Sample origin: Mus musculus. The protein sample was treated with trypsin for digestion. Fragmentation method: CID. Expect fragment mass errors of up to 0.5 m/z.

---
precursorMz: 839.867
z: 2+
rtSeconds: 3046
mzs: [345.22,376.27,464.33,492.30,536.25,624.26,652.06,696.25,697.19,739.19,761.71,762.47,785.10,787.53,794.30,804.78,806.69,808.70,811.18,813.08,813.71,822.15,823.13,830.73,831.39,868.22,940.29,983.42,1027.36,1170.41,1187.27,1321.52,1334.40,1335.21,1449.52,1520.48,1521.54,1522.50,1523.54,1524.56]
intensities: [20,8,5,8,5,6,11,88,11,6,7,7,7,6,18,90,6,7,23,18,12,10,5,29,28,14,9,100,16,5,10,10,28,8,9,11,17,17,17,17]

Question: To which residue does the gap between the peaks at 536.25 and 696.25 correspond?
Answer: Gap 160.00: cysteine (C) with carbamidomethylation, residue mass 160.03.

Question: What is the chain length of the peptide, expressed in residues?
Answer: 9 residues long.

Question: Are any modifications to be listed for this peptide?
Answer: Yes, the peptide is modified: a TMT 6/10/11-plex tag on the N-terminus, carbamidomethylation on C3, carbamidomethylation on C7, carbamidomethylation on C8 and a TMT 6/10/11-plex tag on K9.

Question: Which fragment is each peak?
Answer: 345.22 is b1 | 376.27 is y1 | 464.33 is a2 | 492.30 is b2 | 536.25 is y2 | 624.26 is a3 | 652.06 is b3 | 696.25 is y3 | 697.19 is y3 M+1 | 739.19 is b4 | 794.30 is y4-NH3 | 811.18 is y4 | 830.73 is precursor-H2O++ | 868.22 is b5 | 940.29 is y5 | 983.42 is b6 | 1027.36 is y6 | 1170.41 is y7-NH3 | 1187.27 is y7 | 1334.40 is y8 | 1335.21 is y8 M+1

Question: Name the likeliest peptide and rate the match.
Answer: [TMT6plex]-DFC[Carbamidomethyl]SEDC[Carbamidomethyl]C[Carbamidomethyl]K[TMT6plex], firm

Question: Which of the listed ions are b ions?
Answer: b1, b2, b3, b4, b5 and b6.

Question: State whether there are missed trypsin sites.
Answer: None.

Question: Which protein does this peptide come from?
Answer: Zinc finger MYM-type protein 2 (Zmym2, Q9CU65), residues 747 to 755.

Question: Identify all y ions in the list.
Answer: y1, y2, y3, y4, y5, y6, y7 and y8.